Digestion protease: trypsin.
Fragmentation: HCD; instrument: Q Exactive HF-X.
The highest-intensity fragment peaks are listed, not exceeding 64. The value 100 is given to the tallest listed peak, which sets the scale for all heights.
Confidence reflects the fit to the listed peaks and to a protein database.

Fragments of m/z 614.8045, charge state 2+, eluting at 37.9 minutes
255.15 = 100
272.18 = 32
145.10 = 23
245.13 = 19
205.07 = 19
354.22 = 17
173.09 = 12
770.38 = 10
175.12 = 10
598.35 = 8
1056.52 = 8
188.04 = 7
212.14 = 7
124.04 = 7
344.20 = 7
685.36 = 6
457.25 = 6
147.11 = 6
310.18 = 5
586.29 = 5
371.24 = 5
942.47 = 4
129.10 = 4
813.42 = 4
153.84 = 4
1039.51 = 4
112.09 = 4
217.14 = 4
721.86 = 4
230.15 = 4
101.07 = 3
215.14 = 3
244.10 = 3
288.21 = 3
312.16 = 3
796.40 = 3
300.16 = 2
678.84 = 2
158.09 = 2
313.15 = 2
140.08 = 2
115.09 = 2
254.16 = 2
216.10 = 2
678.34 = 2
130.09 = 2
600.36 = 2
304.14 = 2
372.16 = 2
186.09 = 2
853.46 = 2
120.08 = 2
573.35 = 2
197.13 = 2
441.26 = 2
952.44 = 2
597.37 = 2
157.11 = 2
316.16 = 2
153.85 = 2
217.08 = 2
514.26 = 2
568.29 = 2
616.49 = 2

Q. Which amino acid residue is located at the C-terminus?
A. Lysine, symbol K.

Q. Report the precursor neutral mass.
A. Multiplying (m/z − 1.00728) by 2 gives a neutral mass of 1227.594 Da.

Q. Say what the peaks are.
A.
147.11,y1
310.18,y2
457.25,y3
586.29,y4
685.36,y5
813.42,y6
942.47,y7
1056.52,y8
173.09,b2
129.10,y1-H2O
130.09,y1-NH3
568.29,y4-H2O
796.40,y6-NH3
145.10,a2
372.16,int(NEQ)
101.07,Q immonium
120.08,F immonium

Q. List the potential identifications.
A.
- TANEQVEFYK [very high]